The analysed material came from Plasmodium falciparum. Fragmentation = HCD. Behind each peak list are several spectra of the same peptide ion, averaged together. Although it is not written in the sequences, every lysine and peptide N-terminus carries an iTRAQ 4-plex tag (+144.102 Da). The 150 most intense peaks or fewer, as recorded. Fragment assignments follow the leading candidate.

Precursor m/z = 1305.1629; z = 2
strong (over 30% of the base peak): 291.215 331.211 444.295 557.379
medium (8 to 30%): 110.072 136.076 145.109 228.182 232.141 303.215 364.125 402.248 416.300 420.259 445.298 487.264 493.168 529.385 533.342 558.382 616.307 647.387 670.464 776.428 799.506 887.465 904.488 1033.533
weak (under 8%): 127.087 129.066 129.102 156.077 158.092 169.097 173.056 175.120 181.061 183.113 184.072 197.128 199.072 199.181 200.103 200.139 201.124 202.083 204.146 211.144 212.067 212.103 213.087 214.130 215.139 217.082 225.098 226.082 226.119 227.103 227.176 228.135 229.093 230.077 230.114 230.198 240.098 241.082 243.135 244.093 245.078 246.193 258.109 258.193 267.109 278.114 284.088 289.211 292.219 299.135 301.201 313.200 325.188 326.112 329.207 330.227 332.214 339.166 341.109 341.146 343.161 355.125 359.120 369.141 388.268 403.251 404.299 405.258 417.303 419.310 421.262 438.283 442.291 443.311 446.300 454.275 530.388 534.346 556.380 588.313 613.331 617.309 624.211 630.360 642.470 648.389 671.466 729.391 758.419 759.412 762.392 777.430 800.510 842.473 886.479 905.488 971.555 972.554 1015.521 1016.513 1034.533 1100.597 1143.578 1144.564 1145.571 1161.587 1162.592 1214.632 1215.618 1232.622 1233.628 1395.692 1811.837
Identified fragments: y1+ = 291.215 | y2+ = 420.259 | y3+ = 533.342 | y4+ = 647.387 | y5+ = 776.428 | y6+ = 904.488 | y7+ = 1033.533 | y8+ = 1161.587 | y9+ = 1232.622 | y10+ = 1395.692 | b1+ = 232.141 | b2+ = 331.211 | b3+ = 444.295 | b4+ = 557.379 | b5+ = 670.464 | b6+ = 799.506 | b8+ = 971.555 | b9+ = 1100.597 | b10+ = 1214.632 | y2-H2O+ = 402.248 | y4-NH3+ = 630.360 | y5-H2O+ = 758.419 | y6-H2O+ = 886.479 | y6-NH3+ = 887.465 | y7-H2O+ = 1015.521 | y8-H2O+ = 1143.578 | y8-NH3+ = 1144.564 | b2-H2O+ = 313.200 | a1+ = 204.146 | a2+ = 303.215 | a3+ = 416.300 | a4+ = 529.385 | a5+ = 642.470 | internal-GD = 173.056 | internal-IL-CO = 199.181 | internal-AQ = 200.103 | internal-NL-CO = 200.139 | internal-LE-CO = 215.139 | internal-DE-CO = 217.082 | internal-EN-H2O = 226.082 | internal-IL = 227.176 | internal-NL = 228.135 | internal-QE-CO = 230.114 | internal-QE-H2O = 240.098 | internal-LE = 243.135 | internal-EN = 244.093 | internal-DE = 245.078 | internal-QE = 258.109 | internal-NY = 278.114 | internal-DEN-H2O = 341.109 | internal-DEN = 359.120 | immonium Y = 136.076 | tag ion = 145.109 | y1+ isotope = 292.219 | b2+ isotope = 332.214 | y2-H2O+ isotope = 403.251 | a3+ isotope = 417.303 | y2+ isotope = 421.262 | b3+ isotope = 445.298 | b3+ 2nd isotope = 446.300 | a4+ isotope = 530.388 | y3+ isotope = 534.346 | b4+ isotope = 558.382 | y4+ isotope = 648.389 | b5+ isotope = 671.466 | y5-H2O+ isotope = 759.412 | y5+ isotope = 777.430 | b6+ isotope = 800.510 | y6+ isotope = 905.488 | b8+ isotope = 972.554 | y7-H2O+ isotope = 1016.513 | y7+ isotope = 1034.533 | y8-NH3+ isotope = 1145.571 | y8+ isotope = 1162.592 | b10+ isotope = 1215.618 | y9+ isotope = 1233.628
Likeliest peptide: SVILLEGDENYAQEQENLEK [confident]
Modifications: only the fixed ones
Monoisotopic mass: 2608.3112 Da
Bond coverage: 18 of 19
Protein: Falcilysin (FLN, Q76NL8)
Protein positions: 580-599
Taxon: Plasmodium falciparum
Order not shown by the fragments: G7-D8